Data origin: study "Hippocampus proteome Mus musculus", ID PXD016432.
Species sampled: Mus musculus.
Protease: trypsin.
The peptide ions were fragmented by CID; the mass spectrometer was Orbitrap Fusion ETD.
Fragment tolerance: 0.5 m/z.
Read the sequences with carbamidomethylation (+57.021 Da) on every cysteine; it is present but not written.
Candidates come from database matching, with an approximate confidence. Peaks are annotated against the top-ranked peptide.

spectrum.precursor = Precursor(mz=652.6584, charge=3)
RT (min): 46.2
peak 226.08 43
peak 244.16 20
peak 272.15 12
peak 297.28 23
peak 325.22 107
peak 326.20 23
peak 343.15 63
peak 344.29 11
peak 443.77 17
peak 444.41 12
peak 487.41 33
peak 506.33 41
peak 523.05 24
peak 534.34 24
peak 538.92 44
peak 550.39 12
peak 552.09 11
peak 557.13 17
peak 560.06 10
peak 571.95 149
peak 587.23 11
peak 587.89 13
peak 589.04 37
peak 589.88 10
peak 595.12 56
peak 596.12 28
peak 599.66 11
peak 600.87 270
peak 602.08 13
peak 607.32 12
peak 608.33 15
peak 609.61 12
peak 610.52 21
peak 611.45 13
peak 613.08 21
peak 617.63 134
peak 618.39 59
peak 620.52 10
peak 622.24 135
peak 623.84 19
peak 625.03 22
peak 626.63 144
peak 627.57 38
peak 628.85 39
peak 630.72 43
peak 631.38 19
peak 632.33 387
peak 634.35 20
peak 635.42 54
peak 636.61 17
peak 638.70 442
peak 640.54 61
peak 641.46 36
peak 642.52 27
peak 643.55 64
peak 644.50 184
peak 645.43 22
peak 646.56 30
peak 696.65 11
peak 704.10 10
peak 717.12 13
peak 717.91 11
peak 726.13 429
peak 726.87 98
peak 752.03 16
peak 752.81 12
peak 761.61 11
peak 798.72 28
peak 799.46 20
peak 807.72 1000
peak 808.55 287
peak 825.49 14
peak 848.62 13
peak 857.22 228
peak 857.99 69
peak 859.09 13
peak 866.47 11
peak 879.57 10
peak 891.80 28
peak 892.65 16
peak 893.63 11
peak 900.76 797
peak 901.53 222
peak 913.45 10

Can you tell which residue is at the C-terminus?
The residue is arginine (R).

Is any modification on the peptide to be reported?
Yes; carbamylation on the N-terminus.

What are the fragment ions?
| m/z | ion |
|---|---|
| 534.34 | y4 |
| 799.46 | y6 +HK |
| 487.41 | y8++ +SS |
| 523.05 | y9++ +A |
| 644.50 | y11++ +NE |
| 726.13 | y12++ +Y |
| 807.72 | y13++ +Y |
| 857.22 | y14++ +V |
| 571.95 | y14+++ |
| 900.76 | y15++ +S |
| 600.87 | y15+++ |
| 244.16 | b2 +[Carbamyl]-IS |
| 343.15 | b3 +V |
| 506.33 | b4 +Y |
| 226.08 | b2-H2O |
| 638.70 | b11-H2O++ |
| 325.22 | b3-H2O or y8+++ |

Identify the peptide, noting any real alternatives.
[Carbamyl]-ISVYYNEASSHKYVPR 85%

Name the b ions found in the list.
b2, b3 and b4.

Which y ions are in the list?
y4, y6, y8, y9, y11, y12, y13, y14 and y15.

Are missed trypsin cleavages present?
Yes, 1; the enzyme did not cut after K12.

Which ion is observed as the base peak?
m/z 807.72, ion y13++, the last 13 residues (YYNEASSHKYVPR), charge 2+.